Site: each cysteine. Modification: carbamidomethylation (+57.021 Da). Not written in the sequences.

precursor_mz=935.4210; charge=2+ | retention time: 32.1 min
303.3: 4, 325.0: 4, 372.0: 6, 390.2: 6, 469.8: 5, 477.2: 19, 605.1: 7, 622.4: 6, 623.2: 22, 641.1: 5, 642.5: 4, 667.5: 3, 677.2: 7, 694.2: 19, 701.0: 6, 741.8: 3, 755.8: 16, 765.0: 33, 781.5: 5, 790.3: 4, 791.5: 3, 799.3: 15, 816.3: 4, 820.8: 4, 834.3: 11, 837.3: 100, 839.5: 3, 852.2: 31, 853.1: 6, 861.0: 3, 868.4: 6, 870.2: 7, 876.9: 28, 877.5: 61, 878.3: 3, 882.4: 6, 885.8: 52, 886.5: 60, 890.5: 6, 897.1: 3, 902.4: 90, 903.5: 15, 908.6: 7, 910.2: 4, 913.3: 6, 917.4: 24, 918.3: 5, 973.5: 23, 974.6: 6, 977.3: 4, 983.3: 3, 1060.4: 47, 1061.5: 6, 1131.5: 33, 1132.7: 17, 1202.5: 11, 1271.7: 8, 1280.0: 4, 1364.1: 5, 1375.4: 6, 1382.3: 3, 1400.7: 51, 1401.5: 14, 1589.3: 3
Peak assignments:
390.2 y3
477.2 y4
677.2 y6
902.4 y8
973.5 y9
1060.4 y10
1131.5 y11
1202.5 y12
1400.7 y14
701.0 y14++
765.0 y15++
852.2 y17++
755.8 y15-H2O++
325.0 b3-NH3
372.0 b4-H3PO4
641.1 b7-H3PO4
799.3 b9-H3PO4
870.2 b10-H3PO4
886.5 parent-H3PO4++
903.5 y8 iso1
974.6 y9 iso1
1061.5 y10 iso1
1132.7 y11 iso1
1401.5 y14 iso1
Best hit: S(ph)SSQPTAASAPQSLSSQR (medium) / SS(ph)SQPTAASAPQSLSSQR (very low) / SSS(ph)QPTAASAPQSLSSQR (very low)
Localization is not certain.
Precursor neutral mass: 1868.827 Da

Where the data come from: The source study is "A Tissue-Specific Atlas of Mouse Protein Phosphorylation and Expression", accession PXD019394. Species: Mus musculus. Sample conditions: run type: fraction series; material: testis; extract: phosphopeptides, SCX-IMAC enrichment; fraction: 4. Cleavage enzyme: trypsin. MS instrument: LTQ Orbitrap | fragmentation: CID. Fragments were measured at unit resolution, so match them within 0.5 m/z.